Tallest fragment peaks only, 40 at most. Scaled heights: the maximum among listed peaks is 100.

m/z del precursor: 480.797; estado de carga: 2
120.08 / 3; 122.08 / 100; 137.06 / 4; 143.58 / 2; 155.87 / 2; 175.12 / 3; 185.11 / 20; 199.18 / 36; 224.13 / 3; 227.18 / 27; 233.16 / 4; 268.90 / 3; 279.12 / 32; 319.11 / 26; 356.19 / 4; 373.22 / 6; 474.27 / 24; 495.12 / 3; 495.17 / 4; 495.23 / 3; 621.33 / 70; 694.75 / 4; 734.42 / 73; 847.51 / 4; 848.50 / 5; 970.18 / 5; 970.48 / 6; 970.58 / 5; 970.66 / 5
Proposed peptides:
  LLIFTPTR (99%)
Modified residues: none
Bond coverage: 6 of 7
Protein: Uncharacterized protein (SS50377_13646, V6LP08)
Residues the ladder does not order: P6-T7
Labelled peaks:
mz,ion
120.08,imm. F
175.12,y1
199.18,a2
227.18,b2
356.19,y3-NH3
373.22,y3
474.27,y4
621.33,y5
734.42,y6
847.51,y7

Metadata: Taxonomy: Spironucleus salmonicida. The sample: extract: native anti-HA co-immunoprecipitation eluate. The protease used was trypsin. Data were collected on Orbitrap Fusion Lumos.